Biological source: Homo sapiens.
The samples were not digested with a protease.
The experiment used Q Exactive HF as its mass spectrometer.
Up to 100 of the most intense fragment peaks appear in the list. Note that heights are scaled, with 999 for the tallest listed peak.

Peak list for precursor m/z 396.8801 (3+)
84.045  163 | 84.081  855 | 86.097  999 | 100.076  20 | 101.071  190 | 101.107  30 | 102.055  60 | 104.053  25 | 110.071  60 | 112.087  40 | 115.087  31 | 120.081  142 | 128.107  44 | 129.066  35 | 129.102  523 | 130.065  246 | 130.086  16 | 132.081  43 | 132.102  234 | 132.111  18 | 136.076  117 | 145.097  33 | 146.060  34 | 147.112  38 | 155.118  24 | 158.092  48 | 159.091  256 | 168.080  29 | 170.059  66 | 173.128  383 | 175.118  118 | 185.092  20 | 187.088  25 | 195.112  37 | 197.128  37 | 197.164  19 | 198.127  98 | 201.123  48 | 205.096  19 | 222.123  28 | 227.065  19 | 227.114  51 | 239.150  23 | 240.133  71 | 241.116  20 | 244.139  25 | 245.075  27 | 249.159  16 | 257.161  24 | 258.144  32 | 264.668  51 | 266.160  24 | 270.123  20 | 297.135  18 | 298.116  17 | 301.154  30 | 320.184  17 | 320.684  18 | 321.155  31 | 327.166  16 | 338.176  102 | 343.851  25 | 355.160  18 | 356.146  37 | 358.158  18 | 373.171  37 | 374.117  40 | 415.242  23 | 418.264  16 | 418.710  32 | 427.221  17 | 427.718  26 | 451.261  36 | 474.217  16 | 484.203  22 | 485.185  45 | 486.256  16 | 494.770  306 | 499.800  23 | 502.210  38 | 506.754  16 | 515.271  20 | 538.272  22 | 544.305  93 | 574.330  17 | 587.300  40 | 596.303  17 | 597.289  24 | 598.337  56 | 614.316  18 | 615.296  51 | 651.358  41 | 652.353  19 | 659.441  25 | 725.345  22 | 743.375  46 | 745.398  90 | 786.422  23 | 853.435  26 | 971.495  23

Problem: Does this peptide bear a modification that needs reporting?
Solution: Nope.

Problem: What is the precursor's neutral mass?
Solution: 1187.618 Da, obtained as 3 × (m/z − 1.00728).

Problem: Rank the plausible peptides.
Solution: KEDEIKQWL (99%)

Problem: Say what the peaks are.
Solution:
- y1, 132.102
- y4, 574.330
- b2, 258.144
- b3, 373.171
- b3²⁺, 187.088
- b4, 502.210
- b5, 615.296
- b2-H2O, 240.133
- b2-NH3, 241.116
- b3-H2O, 355.160
- b3-NH3, 356.146
- b4-H2O, 484.203
- b4-NH3, 485.185
- b5-H2O, 597.289
- b7-H2O, 853.435
- b7-H2O²⁺, 427.221
- b7-NH3²⁺, 427.718
- a1, 101.107
- a4, 474.217
- a5, 587.300
- internal DEI, 358.158
- internal EDE, 374.117
- internal DEIK, 486.256
- Imm-E-H2O, 84.045
- Imm-K-NH3, 84.081
- Imm-L/I, 86.097
- Imm-Q, 101.071
- Imm-E, 102.055
- Imm-W, 159.091

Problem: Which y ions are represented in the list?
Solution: y1 and y4.